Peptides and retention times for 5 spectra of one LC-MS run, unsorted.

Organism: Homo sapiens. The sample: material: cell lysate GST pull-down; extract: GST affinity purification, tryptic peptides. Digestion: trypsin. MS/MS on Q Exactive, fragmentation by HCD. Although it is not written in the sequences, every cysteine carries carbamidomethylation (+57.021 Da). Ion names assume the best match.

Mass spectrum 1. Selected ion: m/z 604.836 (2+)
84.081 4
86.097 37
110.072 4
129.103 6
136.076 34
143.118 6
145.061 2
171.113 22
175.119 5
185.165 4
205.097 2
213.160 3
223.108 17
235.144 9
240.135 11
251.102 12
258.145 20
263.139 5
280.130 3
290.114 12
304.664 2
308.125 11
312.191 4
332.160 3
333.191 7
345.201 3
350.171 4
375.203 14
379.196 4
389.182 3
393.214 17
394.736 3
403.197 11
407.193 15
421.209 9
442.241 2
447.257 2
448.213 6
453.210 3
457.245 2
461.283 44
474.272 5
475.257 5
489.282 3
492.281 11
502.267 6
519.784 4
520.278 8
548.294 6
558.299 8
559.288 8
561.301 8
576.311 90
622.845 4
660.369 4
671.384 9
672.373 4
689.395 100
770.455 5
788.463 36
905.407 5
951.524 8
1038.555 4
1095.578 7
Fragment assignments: {"y4": 461.283, "y5 +N[Deamidated]": 576.311, "y6 +I": 689.395, "y6^2+": 345.201, "y7 +V": 788.463, "y7^2+": 394.736, "y8 +Y": 951.524, "y9 +S": 1038.555, "y9^2+": 519.784, "y10 +G": 1095.578, "y10^2+": 548.294, "b2 +LG": 171.113, "b3 +S": 258.145, "b4 +Y": 421.209, "b5 +V": 520.278, "y1-H2O": 129.103, "y5-H2O": 558.299, "y5-NH3": 559.288, "y6-H2O": 671.384, "y6-NH3": 672.373, "y7-H2O": 770.455, "b3-H2O": 240.135, "b4-H2O": 403.197, "b5-H2O": 502.267, "a2": 143.118, "a4": 393.214, "a5": 492.281, "int. GS": 145.061, "int. VI-CO": 185.165, "int. VI": 213.160, "int. SY-CO": 223.108, "int. YV-CO": 235.144, "int. SY": 251.102, "int. YV": 263.139, "int. GSY-H2O": 290.114, "int. GSY": 308.125, "int. SYV-H2O": 332.160, "int. SYV": 350.171, "int. GSYV": 407.193, "int. IN[Deamidated]GR": 442.241, "imm(K-NH3)": 84.081, "imm(L/I)": 86.097, "imm(Y)": 136.076}
Rank 1: LGSYVIN[Deamidated]GRTK (confidence 0.99)
RT (min): 15.0

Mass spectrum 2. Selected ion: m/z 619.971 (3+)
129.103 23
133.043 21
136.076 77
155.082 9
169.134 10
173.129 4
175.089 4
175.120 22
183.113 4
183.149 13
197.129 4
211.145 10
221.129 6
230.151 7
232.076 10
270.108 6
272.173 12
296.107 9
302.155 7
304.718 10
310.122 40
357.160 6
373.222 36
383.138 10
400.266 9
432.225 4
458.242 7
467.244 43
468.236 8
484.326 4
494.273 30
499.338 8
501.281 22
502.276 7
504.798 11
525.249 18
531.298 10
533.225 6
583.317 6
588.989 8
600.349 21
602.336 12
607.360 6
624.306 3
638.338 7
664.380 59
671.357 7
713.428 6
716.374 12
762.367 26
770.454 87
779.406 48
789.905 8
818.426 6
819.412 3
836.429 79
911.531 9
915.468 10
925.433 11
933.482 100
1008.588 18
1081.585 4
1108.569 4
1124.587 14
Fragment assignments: {"y1 +R": 175.120, "y4 +GYV": 494.273, "y5 +L": 607.360, "y6 +G": 664.380, "y7 +N[Deamidated]": 779.406, "y8 +G": 836.429, "y9 +P": 933.482, "y9^2+": 467.244, "b2 +TK": 230.151, "b4 +AM": 432.225, "b5 +V": 531.298, "b6 +A": 602.336, "b7 +C": 762.367, "b8 +Y": 925.433, "int. PG": 155.082, "int. AC": 232.076, "int. PGN[Deamidated]": 270.108, "int. AMV": 302.155, "imm(C(cam))": 133.043, "imm(Y)": 136.076}
Rank 1: TKAMVACYPGN[Deamidated]GLGYVR (confidence 0.99)
RT (min): 26.1

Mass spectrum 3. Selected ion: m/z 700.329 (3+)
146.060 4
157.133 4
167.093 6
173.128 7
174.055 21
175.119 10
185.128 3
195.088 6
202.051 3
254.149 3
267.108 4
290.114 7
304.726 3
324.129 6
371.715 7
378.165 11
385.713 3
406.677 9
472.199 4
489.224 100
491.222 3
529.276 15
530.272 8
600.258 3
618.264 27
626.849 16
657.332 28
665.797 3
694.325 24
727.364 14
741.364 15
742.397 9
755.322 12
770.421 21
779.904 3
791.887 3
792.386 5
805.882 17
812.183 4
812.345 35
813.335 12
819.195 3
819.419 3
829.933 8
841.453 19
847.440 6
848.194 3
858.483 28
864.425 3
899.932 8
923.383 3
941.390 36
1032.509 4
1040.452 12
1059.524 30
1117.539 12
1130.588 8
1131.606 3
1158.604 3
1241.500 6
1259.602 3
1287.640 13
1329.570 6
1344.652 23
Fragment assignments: {"y1 +R": 175.119, "y4 +PGC": 489.224, "y5 +E": 618.264, "y6 +H": 755.322, "y6^2+": 378.165, "y7 +G": 812.345, "y7^2+": 406.677, "y8 +E": 941.390, "y9 +V": 1040.452, "y11 +AW[Dioxidation]": 1329.570, "b5": 529.276, "b6 +Q": 657.332, "b7 +I": 770.421, "b7^2+": 385.713, "b8 +A": 841.453, "b9 +W[Dioxidation]": 1059.524, "b9^2+": 530.272, "b10 +V": 1158.604, "b11 +E": 1287.640, "b12 +G": 1344.652, "b13^2+ +H": 741.364, "b14^2+ +E": 805.882, "y4-NH3": 472.199, "y5-H2O": 600.258, "y8-H2O": 923.383, "y10-NH3": 1241.500, "a2": 173.128, "prec-H2O^3+": 694.325, "int. IA-CO": 157.133, "int. GH-CO": 167.093, "int. IA": 185.128, "int. GH": 195.088, "int. HE": 267.108, "int. AW[Dioxidation]": 290.114, "int. EGH": 324.129}
Rank 1: SIRGDQIAW[Dioxidation]VEGHEPGCR (confidence 0.90)
RT (min): 20.2

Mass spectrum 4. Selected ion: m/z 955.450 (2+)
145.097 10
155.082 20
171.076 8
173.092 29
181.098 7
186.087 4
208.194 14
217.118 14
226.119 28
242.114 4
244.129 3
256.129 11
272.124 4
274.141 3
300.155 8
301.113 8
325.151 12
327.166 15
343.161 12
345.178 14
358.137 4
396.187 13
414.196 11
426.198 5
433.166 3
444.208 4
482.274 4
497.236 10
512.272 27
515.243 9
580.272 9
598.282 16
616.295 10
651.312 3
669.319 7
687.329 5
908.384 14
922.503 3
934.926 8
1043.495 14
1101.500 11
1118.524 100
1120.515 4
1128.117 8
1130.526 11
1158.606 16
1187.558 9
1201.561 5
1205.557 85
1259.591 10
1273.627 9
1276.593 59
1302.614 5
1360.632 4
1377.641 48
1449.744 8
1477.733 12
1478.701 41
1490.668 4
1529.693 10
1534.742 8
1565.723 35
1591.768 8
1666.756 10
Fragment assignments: {"y5": 433.166, "y9": 908.384, "y11 +PL": 1118.524, "y12 +S": 1205.557, "y13 +A": 1276.593, "y14 +T": 1377.641, "y15 +T": 1478.701, "y16 +S": 1565.723, "y17 +T": 1666.756, "b2 +AT": 173.092, "b3 +A": 244.129, "b4 +T": 345.178, "b12": 1158.606, "b13 +D": 1273.627, "b15 +GF": 1477.733, "b16 +G": 1534.742, "b17 +G": 1591.768, "y3-H2O": 301.113, "y4-H2O": 358.137, "y11-NH3": 1101.500, "y12-H2O": 1187.558, "y14-NH3": 1360.632, "b2-H2O": 155.082, "b3-H2O": 226.119, "b4-H2O": 327.166, "b5-H2O": 414.196, "b6-H2O": 515.243, "b7-H2O": 616.295, "b8-H2O": 687.329, "a2": 145.097, "int. GQ": 186.087, "int. ASP": 256.129, "int. TAT": 274.141, "int. PLRD": 482.274}
Rank 1: ATATSTTASPLRDGFGGQDG (confidence 0.99)
RT (min): 22.0

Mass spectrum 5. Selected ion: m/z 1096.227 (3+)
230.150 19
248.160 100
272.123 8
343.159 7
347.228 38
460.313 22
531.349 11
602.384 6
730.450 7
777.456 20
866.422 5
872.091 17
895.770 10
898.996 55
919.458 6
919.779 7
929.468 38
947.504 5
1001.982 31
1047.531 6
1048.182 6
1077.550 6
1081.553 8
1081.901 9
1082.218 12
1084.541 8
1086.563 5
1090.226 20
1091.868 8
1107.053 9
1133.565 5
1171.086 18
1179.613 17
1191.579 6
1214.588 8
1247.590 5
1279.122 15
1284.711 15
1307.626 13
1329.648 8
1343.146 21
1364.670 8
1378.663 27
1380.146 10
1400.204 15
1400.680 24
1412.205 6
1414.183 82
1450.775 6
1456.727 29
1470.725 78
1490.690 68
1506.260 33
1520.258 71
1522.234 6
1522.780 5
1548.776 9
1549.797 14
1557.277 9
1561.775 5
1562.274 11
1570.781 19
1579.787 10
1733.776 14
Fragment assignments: {"y2 +TK": 248.160, "y3 +V": 347.228, "y4 +L": 460.313, "y5 +A": 531.349, "y6 +A": 602.384, "y8 +GA": 730.450, "y13": 1284.711, "y15^2+ +LR": 777.456, "y18^2+ +GGE": 898.996, "y24^2+": 1179.613, "y31^2+": 1549.797, "b9": 929.468, "b11 +GF": 1133.565, "b13 +GG": 1247.590, "b15 +QD": 1490.690, "b18 +GGE": 1733.776, "b20^2+ +LR": 1001.982, "b22^2+ +PL": 1107.053, "b23^2+ +Q": 1171.086, "b24^2+ +S": 1214.588, "b25^2+ +E": 1279.122, "b26^2+ +G": 1307.626, "b27^2+ +A": 1343.146, "b28^2+ +A": 1378.663, "b29^2+ +A": 1414.183, "b30^2+ +L": 1470.725, "b31^2+ +V": 1520.258, "b32^2+ +T": 1570.781, "y2-H2O": 230.150, "y19-H2O^2+": 947.504, "b3-H2O": 272.123, "b4-H2O": 343.159, "b32-H2O^2+": 1561.775, "b32-NH3^2+": 1562.274, "prec-H2O^3+": 1090.226}
Rank 1: STTASPLRDGFGGQDGGELRPLQSEGAAALVTK (confidence 0.99)
RT (min): 31.5